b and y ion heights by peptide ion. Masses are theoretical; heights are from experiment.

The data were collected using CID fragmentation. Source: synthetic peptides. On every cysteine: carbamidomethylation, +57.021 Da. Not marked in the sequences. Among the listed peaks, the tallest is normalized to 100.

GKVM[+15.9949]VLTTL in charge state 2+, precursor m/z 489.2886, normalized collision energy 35
186.1237 <7> b2
233.1496 <45> y2
285.1921 <2> b3
334.1973 <55> y3
423.7413 <19> b8(2+)
432.2275 <26> b4
447.2813 <39> y4
531.2960 <57> b5
546.3497 <23> y5
644.3800 <100> b6
693.3851 <4> y6
745.4277 <62> b7
792.4536 <10> y7
846.4753 <56> b8

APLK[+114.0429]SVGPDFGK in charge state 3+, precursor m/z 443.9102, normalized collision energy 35
169.0972 <6> b2
204.1343 <1> y2
262.6632 <4> b4(2+)
282.1812 <41> b3
306.1792 <6> b5(2+)
310.6556 <51> y6(2+)
351.2027 <10> y3
355.7134 <38> b6(2+)
360.1898 <8> y7(2+)
384.2242 <20> b7(2+)
403.7058 <5> y8(2+)
432.7505 <2> b8(2+)
466.2296 <10> y4
490.2640 <3> b9(2+)
524.3191 <20> b4
563.2824 <57> y5
563.7982 <19> b10(2+)
581.3168 <41> y10(2+)
611.3511 <8> b5
620.3038 <100> y6
629.8431 <13> y11(2+)
710.4196 <20> b6
719.3723 <3> y7
767.4410 <9> b7
806.4043 <3> y8

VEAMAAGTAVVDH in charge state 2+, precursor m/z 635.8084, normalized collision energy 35
229.1183 <13> b2
271.1037 <6> y2
300.1554 <21> b3
370.1721 <14> y3
385.1956 <5> y8(2+)
431.1959 <10> b4
469.2405 <18> y4
486.2344 <2> y10(2+)
502.2330 <23> b5
521.7529 <12> y11(2+)
540.2776 <20> y5
573.2701 <45> b6
586.2742 <3> y12(2+)
641.3253 <8> y6
698.3468 <100> y7
731.3392 <8> b8
769.3839 <75> y8
802.3763 <11> b9
840.4210 <56> y9
901.4448 <12> b10
971.4615 <19> y10
1000.5132 <4> b11
1042.4987 <42> y11
1115.5402 <4> b12

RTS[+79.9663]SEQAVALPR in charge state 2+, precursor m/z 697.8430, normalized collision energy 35
258.1561 <36> b2
272.1717 <47> y2
313.7029 <2> y6(2+)
385.2558 <38> y3
420.6660 <1> b7(2+)
425.1544 <4> b3
442.2534 <1> y8(2+)
456.2929 <74> y4
470.2002 <3> b8(2+)
485.7694 <2> y9(2+)
505.7188 <4> b9(2+)
512.1865 <3> b4
555.3613 <30> y5
569.2686 <13> y10(2+)
610.7872 <8> b11(2+)
619.7925 <4> y11(2+)
641.2291 <56> b5
754.4570 <49> y7
769.2876 <27> b6
840.3248 <18> b7
883.4996 <21> y8
939.3931 <50> b8
970.5316 <100> y9
1010.4302 <35> b9
1123.5143 <66> b10
1137.5300 <31> y10
1220.5671 <2> b11
1238.5776 <4> y11

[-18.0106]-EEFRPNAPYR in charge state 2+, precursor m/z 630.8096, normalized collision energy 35
321.1557 <2> b5(2+)
338.1823 <1> y2
359.1876 <4> y6(2+)
388.1503 <1> b3
413.6957 <3> b7(2+)
435.2350 <16> y3
437.2381 <3> y7(2+)
506.2722 <10> y4
510.7723 <100> y8(2+)
544.2514 <30> b4
620.3151 <3> y5
717.3679 <89> y6
755.3471 <12> b6
826.3842 <33> b7
923.4370 <1> b8
1086.5004 <24> b9

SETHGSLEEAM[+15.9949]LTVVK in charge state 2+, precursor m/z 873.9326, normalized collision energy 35
345.2496 <5> y3
446.2973 <14> y4
453.7519 <5> y8(2+)
455.1885 <14> b4
485.7093 <19> b9(2+)
512.2100 <19> b5
521.2278 <5> b10(2+)
559.3813 <14> y5
594.7455 <10> b11(2+)
599.2420 <24> b6
618.3312 <5> y11(2+)
646.8420 <5> y12(2+)
701.8114 <19> b13(2+)
706.4167 <24> y6
712.3260 <29> b7
715.3714 <67> y13(2+)
751.3456 <10> b14(2+)
765.8953 <95> y14(2+)
777.4539 <24> y7
800.8798 <24> b15(2+)
830.4166 <29> y15(2+)
841.3687 <71> b8
906.4965 <38> y8
970.4113 <29> b9
1035.5391 <57> y9
1041.4484 <19> b10
1148.6232 <43> y10
1188.4838 <14> b11
1235.6552 <38> y11
1292.6766 <100> y12
1301.5677 <24> b12
1402.6155 <14> b13
1501.6840 <24> b14
1600.7523 <24> b15